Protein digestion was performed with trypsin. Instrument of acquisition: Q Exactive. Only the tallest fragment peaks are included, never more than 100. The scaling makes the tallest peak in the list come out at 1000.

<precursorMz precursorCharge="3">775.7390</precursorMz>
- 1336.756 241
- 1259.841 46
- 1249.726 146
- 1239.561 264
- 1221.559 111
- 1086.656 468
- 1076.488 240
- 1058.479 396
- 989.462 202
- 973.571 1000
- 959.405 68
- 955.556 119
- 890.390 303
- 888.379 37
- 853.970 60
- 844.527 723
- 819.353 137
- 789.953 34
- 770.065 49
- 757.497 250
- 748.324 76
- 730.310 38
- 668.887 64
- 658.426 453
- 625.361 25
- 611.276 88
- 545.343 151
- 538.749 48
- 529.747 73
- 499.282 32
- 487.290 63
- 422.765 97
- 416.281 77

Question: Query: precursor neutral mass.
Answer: 2324.195 Da. Working: subtract the proton mass 1.00728 from the m/z, then multiply by 3.

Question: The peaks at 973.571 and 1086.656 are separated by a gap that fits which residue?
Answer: The difference is 113.085, which corresponds to leucine or isoleucine (L/I), residue mass 113.084.

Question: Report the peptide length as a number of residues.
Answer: Its length is 20 residues.

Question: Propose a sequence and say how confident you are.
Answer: [Gln->pyro-Glu]-QYSEKEAAVSYLESVIEKLR (99%)

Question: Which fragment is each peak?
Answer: y8 973.571; y7 844.527; y9 1086.656; y5 658.426; b10-H2O 1058.479; b8 890.390; b11 1239.561; y6 757.497; y11 1336.756; b10 1076.488; b9 989.462; y4 545.343; y10 1249.726; b7 819.353; y8-H2O 955.556; b11-H2O 1221.559; y7++ 422.765; b11-H2O++ 611.276; b6 748.324; b10-H2O++ 529.747; y11++ 668.887; y8++ 487.290; y15++ 853.970; prec-NH3+++ 770.065; b10++ 538.749; b6-H2O 730.310; y10++ 625.361

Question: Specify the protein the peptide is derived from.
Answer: 26S proteasome non-ATPase regulatory subunit 13 homolog A (RPN9A, Q8RWF0), residues 85 to 104 (not unique: other genes encoding it, 2).